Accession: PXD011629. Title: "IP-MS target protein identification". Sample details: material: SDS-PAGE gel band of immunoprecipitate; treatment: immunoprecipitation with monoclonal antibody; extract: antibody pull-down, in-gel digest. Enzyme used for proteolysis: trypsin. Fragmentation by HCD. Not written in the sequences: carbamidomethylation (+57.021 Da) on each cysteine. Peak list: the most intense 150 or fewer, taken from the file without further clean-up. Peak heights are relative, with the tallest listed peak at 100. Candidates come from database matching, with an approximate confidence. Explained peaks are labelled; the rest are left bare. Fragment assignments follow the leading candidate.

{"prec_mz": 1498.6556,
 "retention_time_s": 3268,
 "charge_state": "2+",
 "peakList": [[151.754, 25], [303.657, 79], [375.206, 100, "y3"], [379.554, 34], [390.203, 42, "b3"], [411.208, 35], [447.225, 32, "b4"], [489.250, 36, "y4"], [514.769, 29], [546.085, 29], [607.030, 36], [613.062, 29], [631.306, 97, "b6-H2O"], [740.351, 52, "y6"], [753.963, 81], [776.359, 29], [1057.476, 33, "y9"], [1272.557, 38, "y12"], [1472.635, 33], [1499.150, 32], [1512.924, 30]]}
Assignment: (+42.01)-SLFGTTSGFGTSGTSM(+15.99)FGSATTDNHNPMK, probability 0.90
Formula: C126H190N34O47S2; Error: +0.1 ppm; Bonds covered: 7 of 28; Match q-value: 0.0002; Species: Homo sapiens; Measured neutral mass: 2995.297 Da